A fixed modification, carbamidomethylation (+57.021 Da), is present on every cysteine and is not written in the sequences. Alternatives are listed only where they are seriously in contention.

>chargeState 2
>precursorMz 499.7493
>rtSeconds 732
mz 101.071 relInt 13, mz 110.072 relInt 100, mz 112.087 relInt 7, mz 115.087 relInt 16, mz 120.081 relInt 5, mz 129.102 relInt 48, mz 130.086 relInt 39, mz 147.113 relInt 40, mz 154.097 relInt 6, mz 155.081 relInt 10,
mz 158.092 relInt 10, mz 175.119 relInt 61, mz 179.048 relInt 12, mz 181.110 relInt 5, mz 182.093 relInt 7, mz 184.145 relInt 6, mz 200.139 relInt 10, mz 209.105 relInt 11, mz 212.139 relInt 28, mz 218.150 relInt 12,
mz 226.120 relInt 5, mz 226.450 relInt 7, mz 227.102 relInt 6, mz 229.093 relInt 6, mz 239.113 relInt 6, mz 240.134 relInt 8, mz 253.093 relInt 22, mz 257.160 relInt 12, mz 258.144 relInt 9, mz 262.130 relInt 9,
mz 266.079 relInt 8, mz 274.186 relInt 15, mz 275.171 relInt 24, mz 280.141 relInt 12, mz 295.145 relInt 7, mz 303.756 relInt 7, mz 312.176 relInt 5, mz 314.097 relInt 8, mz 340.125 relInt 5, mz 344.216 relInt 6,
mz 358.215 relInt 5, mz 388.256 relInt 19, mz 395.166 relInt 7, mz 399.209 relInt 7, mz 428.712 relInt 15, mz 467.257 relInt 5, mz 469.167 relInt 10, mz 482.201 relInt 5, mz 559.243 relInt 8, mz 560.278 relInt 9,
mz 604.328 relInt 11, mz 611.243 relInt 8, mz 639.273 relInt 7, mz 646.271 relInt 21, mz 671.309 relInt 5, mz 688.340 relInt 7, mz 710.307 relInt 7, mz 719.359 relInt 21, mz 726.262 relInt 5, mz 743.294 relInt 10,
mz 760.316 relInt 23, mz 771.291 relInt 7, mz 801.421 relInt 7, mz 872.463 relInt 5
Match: AAHDSELGAK
Estimated confidence: secure
Formula: C41H67N13O16 | Matched intensity: 54% | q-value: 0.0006
Explained peaks: 110.072 Imm-H | 115.087 a2 | 129.102 y1-H2O | 130.086 y1-NH3 | 147.113 y1 | 181.110 internal-AH-CO | 200.139 y2-H2O | 209.105 internal-AH | 218.150 y2 | 253.093 internal-HD | 257.160 y3-H2O | 258.144 y3-NH3 | 262.130 b3-H2O | 275.171 y3 | 280.141 b3 | 340.125 internal-HDS | 388.256 y4 | 395.166 b4 | 428.712 y8²⁺ | 469.167 internal-HDSE | 482.201 b5 | 604.328 y6 | 611.243 b6 | 719.359 y7

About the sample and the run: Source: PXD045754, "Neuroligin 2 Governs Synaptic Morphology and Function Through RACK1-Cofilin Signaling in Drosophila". This one is from Drosophila melanogaster. The study asks how Drosophila Neuroligin 2 (DNlg2) controls F-actin assembly at the neuromuscular junction. Mass spectrometry was used to find DNlg2-interacting proteins. One experiment used GFP-Trap pull-down of EGFP-tagged DNlg2 against a GFP-only control. The other used GST pull-downs of the extracellular and intracellular DNlg2 fragments incubated with adult fly head lysate. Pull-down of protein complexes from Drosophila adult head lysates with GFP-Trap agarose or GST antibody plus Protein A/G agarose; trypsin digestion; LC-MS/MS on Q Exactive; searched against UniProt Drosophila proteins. Sample details: extract: affinity pull-down. Proteins were subjected to digestion with trypsin. MS instrument: Q Exactive | fragmentation: HCD.